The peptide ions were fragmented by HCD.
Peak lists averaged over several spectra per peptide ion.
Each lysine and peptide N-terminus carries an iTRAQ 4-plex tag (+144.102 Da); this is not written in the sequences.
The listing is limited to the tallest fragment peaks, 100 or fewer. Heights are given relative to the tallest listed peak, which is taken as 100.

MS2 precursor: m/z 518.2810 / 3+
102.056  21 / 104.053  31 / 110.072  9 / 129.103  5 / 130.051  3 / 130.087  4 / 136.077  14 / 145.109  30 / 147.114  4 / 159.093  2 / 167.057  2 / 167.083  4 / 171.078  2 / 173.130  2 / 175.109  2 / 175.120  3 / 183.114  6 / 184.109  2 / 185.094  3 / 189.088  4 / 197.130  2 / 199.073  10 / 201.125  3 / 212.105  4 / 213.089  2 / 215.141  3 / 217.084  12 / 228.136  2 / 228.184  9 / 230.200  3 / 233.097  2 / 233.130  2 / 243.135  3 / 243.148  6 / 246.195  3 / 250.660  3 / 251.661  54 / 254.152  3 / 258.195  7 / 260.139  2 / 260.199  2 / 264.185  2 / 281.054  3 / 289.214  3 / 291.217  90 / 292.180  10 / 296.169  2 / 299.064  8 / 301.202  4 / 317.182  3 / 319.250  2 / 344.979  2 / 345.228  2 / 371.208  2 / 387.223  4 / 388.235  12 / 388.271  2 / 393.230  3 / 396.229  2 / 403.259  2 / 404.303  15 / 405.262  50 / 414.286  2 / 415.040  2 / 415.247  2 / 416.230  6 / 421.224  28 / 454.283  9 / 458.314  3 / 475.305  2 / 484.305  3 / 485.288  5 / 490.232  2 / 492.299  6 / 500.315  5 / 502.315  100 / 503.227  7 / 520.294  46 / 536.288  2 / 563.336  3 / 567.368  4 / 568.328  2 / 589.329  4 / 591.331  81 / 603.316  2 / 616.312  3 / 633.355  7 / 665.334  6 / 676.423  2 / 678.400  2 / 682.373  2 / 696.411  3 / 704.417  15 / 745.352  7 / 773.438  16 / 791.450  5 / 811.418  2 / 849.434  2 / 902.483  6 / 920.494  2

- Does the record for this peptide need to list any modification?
  No.

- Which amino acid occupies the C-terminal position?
  Lysine (K)

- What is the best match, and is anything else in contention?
  FEVAISEMPNK, 99%

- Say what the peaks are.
  102.056 -> E immonium, 104.053 -> M immonium, 145.109 -> cleaved tag, 173.130 -> int IS-CO, 183.114 -> int IS-H2O, 184.109 -> int PN-CO, 189.088 -> int SE-CO, 199.073 -> int SE-H2O, 201.125 -> int IS, 212.105 -> int PN, 217.084 -> int SE, 243.148 -> y3-NH3++, 251.661 -> y3++, 264.185 -> a1, 291.217 -> y1, 292.180 -> b1, 317.182 -> y4++, 388.235 -> y2-NH3, 393.230 -> a2, 405.262 -> y2, 421.224 -> b2, 484.305 -> y3-H2O, 485.288 -> y3-NH3, 492.299 -> a3, 502.315 -> y3, 520.294 -> b3, 563.336 -> a4, 591.331 -> b4, 633.355 -> y4, 676.423 -> a5, 704.417 -> b5, 773.438 -> b6-H2O, 791.450 -> b6, 849.434 -> y6, 902.483 -> b7-H2O, 920.494 -> b7

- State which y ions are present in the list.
  y1, y2, y3, y4 and y6.